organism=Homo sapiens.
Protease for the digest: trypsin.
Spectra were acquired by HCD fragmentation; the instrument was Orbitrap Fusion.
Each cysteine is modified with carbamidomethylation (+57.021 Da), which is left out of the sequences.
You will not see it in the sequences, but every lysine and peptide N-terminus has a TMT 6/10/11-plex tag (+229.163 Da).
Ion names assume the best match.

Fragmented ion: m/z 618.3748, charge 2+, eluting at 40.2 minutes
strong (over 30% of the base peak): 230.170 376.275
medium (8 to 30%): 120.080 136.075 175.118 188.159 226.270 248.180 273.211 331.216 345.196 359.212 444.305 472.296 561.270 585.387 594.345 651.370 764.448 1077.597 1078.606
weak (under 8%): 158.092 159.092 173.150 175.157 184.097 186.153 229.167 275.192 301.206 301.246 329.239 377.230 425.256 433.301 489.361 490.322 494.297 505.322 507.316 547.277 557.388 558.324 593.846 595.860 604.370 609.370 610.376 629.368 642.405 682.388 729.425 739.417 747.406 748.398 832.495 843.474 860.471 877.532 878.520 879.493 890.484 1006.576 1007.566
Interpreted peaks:
230.170 → cleaved tag
331.216 → a1
359.212 → b1
376.275 → y1
444.305 → a2
472.296 → b2
507.316 → y2
557.388 → a3
585.387 → b3
594.345 → y3
609.370 → parent-H2O^2
642.405 → b4
651.370 → y4
729.425 → b5
764.448 → y5
860.471 → b6
877.532 → y6
Call: ELIGSMK
Probability correct: 99%
Formula: C49[13C]8H100N10[15N]2O15S | Monoisotopic mass: 1234.7361 Da | Error: -0.8 ppm | Matched intensity: 50% | Organism: Homo sapiens | Precursor neutral mass: 1234.735 Da | Order taken from the database: none